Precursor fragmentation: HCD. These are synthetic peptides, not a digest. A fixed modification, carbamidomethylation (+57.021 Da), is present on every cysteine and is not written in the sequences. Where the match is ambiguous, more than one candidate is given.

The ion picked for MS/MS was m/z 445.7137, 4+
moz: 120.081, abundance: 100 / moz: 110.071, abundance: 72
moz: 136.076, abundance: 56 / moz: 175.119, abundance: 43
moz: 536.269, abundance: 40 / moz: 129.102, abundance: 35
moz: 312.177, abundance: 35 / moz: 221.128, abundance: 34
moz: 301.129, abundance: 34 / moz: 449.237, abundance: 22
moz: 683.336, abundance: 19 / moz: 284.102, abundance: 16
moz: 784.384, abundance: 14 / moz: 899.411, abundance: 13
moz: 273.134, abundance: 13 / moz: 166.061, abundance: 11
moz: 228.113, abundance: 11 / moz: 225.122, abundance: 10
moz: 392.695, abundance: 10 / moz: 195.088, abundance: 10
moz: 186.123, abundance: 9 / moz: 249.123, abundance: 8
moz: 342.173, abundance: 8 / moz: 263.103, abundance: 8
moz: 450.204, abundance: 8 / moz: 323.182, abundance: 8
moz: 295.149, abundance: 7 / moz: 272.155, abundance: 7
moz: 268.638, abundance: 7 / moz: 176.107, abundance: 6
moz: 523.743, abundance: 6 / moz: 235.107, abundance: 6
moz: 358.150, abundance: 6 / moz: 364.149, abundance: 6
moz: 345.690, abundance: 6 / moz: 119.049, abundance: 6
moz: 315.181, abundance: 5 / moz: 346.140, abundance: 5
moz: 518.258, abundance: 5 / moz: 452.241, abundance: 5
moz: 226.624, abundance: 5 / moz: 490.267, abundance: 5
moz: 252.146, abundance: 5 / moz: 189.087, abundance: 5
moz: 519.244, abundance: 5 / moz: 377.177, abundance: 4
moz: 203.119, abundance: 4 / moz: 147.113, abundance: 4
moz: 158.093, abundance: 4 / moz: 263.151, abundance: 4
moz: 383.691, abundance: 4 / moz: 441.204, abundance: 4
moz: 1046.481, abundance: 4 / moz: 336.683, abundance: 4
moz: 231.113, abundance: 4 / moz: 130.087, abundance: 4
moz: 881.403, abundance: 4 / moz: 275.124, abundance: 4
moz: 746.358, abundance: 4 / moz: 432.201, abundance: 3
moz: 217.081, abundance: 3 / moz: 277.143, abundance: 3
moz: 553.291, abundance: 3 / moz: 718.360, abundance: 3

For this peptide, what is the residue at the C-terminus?
Arginine [R].

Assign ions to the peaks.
{"175.119": "y1", "312.177": "y2", "449.237": "y3", "225.122": "y3++", "536.269": "y4", "268.638": "y4++", "683.336": "y5", "342.173": "y5++", "784.384": "y6", "392.695": "y6++", "899.411": "y7", "1046.481": "y8", "523.743": "y8++", "432.201": "y10+++", "301.129": "b2", "358.150": "b3", "158.093": "y1-NH3", "295.149": "y2-NH3", "518.258": "y4-H2O", "519.244": "y4-NH3", "383.691": "y6-H2O++", "881.403": "y7-H2O", "273.134": "a2", "186.123": "internal GK", "189.087": "internal DT-CO", "195.088": "internal HG", "217.081": "internal DT", "221.128": "internal FT-CO", "231.113": "internal FT-H2O", "235.107": "internal FS", "249.123": "internal FT", "263.103": "internal FD", "275.124": "internal HH", "323.182": "internal HGK", "346.140": "internal TFD-H2O", "364.149": "internal TFD", "110.071": "immonium H", "120.081": "immonium F", "136.076": "immonium Y"}

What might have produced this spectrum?
YHGKFTFDTFSHHR (99%)

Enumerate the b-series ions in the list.
b2 and b3.